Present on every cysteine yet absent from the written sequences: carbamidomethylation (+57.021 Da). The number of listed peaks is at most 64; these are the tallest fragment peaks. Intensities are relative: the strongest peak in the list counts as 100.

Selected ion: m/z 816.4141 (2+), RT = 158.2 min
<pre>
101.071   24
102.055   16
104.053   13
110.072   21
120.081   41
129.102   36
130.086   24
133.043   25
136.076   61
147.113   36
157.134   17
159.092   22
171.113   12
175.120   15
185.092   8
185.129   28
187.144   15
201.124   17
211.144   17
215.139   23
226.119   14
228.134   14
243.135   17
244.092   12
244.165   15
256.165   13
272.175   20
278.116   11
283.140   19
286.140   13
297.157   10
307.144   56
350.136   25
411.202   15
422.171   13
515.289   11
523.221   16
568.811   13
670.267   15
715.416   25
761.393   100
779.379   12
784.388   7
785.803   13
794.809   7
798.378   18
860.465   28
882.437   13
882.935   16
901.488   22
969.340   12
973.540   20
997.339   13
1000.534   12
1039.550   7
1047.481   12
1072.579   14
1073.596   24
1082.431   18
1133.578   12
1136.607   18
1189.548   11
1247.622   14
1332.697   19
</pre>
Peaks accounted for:
175.120 y1 +R
761.393 y6
860.465 y7 +V
973.540 y8 +L
1133.578 y9 +C
1247.622 y10 +N
185.129 b2 +AL
256.165 b3 +A
157.134 a2
102.055 imm E
133.043 imm C(cam)
159.092 imm W
Proposed peptides:
1. ALAENCLVPDLW(+3.99)AR: 85%
Modifications: oxidation to kynurenine on W12; Elemental formula: C71H114N20O22S; Precursor mass error: -0.0 ppm; Bond coverage: 8 of 13; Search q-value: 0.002; Organism: Gallus gallus; Precursor neutral mass: 1630.814 Da; Residues whose order the peaks leave open: A1-L2, P9-A13

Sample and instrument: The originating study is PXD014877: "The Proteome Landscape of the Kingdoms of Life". The sample: organism: Gallus gallus; fraction: high-pH fraction 7. The protein sample was treated with trypsin for digestion. Setup: Q Exactive, HCD.